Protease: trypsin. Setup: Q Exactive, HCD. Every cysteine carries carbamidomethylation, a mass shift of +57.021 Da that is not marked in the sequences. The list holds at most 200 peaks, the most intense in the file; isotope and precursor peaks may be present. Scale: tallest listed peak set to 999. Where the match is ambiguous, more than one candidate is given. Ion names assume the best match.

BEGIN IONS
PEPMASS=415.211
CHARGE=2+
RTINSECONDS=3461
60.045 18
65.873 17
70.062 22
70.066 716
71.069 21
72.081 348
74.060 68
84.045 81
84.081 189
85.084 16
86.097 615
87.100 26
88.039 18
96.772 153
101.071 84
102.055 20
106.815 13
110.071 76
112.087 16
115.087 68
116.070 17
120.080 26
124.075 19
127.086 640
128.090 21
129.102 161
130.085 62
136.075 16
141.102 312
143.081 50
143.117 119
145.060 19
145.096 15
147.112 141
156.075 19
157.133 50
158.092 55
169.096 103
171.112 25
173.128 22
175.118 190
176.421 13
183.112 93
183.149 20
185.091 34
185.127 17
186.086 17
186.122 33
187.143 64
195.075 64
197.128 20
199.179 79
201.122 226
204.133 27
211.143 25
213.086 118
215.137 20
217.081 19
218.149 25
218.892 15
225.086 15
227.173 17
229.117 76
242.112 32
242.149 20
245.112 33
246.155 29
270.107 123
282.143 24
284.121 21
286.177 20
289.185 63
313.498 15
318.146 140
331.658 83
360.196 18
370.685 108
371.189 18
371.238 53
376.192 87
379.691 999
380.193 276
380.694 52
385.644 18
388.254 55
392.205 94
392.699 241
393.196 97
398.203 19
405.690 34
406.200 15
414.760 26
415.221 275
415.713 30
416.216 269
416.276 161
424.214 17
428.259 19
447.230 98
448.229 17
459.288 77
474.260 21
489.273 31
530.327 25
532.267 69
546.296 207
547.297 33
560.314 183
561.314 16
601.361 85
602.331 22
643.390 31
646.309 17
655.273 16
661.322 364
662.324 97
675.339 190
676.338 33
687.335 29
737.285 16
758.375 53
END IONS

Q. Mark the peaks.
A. 60.045 [imm. S], 70.066 [imm. P], 71.069 [imm. P isotope], 86.097 [imm. L/I], 87.100 [imm. L/I isotope], 88.039 [imm. D], 112.087 [imm. R-NH3], 141.102 [a2+], 143.117 [internal-GL-CO], 158.092 [y1-NH3+], 169.096 [b2+], 171.112 [internal-GL], 175.118 [y1+], 185.091 [internal-PD-CO], 213.086 [internal-PD], 270.107 [internal-PDG], 284.121 [b3+], 370.685 [y7-H2O++], 371.189 [y7-H2O++ isotope], 376.192 [y3+], 379.691 [y7++], 380.193 [y7++ isotope], 380.694 [y7++ 2nd isotope], 406.200 [parent-H2O++], 489.273 [y4+], 546.296 [y5+], 547.297 [y5+ isotope], 661.322 [y6+], 662.324 [y6+ isotope], 758.375 [y7+]

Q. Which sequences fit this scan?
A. APDGLNSR (prob. 99%)

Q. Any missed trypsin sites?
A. It has none.

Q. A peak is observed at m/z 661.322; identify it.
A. m/z 661.322: y6+, the last 6 residues (DGLNSR), charge 1+.